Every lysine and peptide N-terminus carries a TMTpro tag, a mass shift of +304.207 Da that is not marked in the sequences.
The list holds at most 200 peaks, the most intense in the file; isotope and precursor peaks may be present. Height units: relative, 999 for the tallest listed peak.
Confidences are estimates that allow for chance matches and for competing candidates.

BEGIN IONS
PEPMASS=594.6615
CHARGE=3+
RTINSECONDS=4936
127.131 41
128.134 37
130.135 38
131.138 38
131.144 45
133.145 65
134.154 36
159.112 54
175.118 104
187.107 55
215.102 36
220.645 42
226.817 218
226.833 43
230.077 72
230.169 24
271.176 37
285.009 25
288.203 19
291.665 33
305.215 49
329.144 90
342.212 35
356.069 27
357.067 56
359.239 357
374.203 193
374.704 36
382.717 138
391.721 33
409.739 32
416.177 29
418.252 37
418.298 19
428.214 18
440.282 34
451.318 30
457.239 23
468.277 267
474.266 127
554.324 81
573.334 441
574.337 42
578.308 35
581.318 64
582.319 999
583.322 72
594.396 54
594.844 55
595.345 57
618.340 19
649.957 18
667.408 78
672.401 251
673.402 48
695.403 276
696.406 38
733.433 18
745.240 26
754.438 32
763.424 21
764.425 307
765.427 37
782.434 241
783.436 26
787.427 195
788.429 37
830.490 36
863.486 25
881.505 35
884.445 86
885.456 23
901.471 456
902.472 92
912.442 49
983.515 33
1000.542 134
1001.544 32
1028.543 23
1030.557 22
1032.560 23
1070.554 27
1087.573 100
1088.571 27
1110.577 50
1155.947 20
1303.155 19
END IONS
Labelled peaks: [(582.319, "b2"), (901.471, "y8"), (573.334, "y5"), (359.239, "y3"), (764.425, "b4-H2O"), (695.403, "b3"), (468.277, "b1"), (672.401, "y6"), (782.434, "b4"), (787.427, "y7"), (1000.542, "y9"), (474.266, "y4"), (175.118, "y1"), (1087.573, "y10"), (902.472, "y8 isotope"), (329.144, "internal VND"), (884.445, "y8-NH3"), (554.324, "a2"), (667.408, "a3"), (230.077, "internal ND"), (583.322, "b2 isotope"), (133.145, "tag reporter"), (187.107, "internal SV"), (159.112, "internal SV-CO"), (1110.577, "b7"), (305.215, "cleaved tag"), (673.402, "y6 isotope"), (131.144, "tag reporter"), (574.337, "y5 isotope"), (127.131, "tag reporter"), (131.138, "tag reporter"), (130.135, "tag reporter"), (696.406, "b3 isotope"), (788.429, "y7 isotope"), (271.176, "y2-NH3"), (128.134, "tag reporter"), (765.427, "b4-H2O isotope"), (134.154, "tag reporter"), (215.102, "internal DV"), (881.505, "b5"), (342.212, "y3-NH3"), (440.282, "a1"), (983.515, "y9-NH3"), (754.438, "a4"), (1001.544, "y9 isotope"), (416.177, "internal SVND"), (1070.554, "y10-NH3"), (1088.571, "y10 isotope"), (783.436, "b4 isotope"), (863.486, "b5-H2O"), (885.456, "y8-NH3 isotope"), (457.239, "y4-NH3"), (288.203, "y2"), (428.214, "internal VNDV")]
Possible peptides:
- YNISVNDVVDAIR [99%]
Formula: C72[13C]7H129N19[15N]2O25; Calculated mass: 1780.9644 Da; Matched intensity: 80%; Neutral mass: 1780.963 Da

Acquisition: Sample source (organism): Bdellovibrio bacteriovorus HD100. Enzymatic digestion was performed using trypsin. MS/MS acquired on Orbitrap Fusion Lumos.